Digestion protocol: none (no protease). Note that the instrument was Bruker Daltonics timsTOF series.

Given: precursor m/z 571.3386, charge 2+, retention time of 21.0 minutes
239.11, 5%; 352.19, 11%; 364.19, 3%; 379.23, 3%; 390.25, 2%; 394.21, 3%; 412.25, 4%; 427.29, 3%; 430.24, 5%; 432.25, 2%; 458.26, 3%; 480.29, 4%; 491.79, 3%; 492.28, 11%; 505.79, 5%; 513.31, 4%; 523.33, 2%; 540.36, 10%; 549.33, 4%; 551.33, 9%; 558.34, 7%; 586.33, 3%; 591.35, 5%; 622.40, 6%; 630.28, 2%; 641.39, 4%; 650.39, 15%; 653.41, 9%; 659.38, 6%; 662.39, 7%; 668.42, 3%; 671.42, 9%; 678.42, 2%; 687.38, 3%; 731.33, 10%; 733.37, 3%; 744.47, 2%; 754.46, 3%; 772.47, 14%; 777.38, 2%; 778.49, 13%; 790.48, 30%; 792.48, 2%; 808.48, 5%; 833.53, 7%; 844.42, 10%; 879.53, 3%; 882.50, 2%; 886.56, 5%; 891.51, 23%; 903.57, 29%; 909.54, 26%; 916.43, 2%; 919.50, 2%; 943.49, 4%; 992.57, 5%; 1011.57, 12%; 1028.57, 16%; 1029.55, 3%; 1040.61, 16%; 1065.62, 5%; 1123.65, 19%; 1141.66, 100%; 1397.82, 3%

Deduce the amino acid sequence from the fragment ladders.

Precursor neutral mass is 1140.663 Da (m/z 571.3386, charge state 2+).

The y series is read from the C-terminus and starts from water plus a proton (19.018):
y(n) 364.19: +345.17 = an open gap
y(n) 492.28: +128.09 = K
y(n) 591.35: +99.07 = V
y(n) 662.39: +71.04 = A
y(n) 790.48: +128.09 = K
y(n) 903.57: +113.09 = L/I
y(n) 1040.61: +137.04 = H
Final y -> MH+: 101.06 = T

b series read N-terminus first; origin at a proton (1.007):
b2 239.11: +238.10 = tentatively H + T, order unknown
b3 352.19: +113.08 = L/I
b4 480.29: +128.10 = K
b5 551.33: +71.04 = A
b6 650.39: +99.06 = V
b7 778.49: +128.10 = K
b8 909.54: +131.05 = M
From the last b ion to the whole peptide (MH+ - H2O): 214.12 = tentatively L/I + T, order unknown

From these steps alone: THLKAVKM{214.12}. Read L as L or I.

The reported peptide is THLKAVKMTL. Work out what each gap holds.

TL accounts for the 214.12 gap (calc. 214.132).
The whole peptide comes to 1140.669 Da, against 1140.663 measured.

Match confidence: 0.99
Peaks accounted for: 1141.66 -> precursor; 790.48 -> y7; 903.57 -> y8; 909.54 -> b8; 891.51 -> b8-H2O; 1040.61 -> y9; 650.39 -> b6; 772.47 -> y7-H2O; 778.49 -> b7; 492.28 -> y4; 352.19 -> b3; 551.33 -> b5; 662.39 -> y6; 622.40 -> a6; 430.24 -> int AVKM; 591.35 -> y5; 239.11 -> b2; 505.79 -> b9 2+; 992.57 -> b9-H2O; 886.56 -> y8-NH3; 480.29 -> b4; 364.19 -> y3; 523.33 -> a5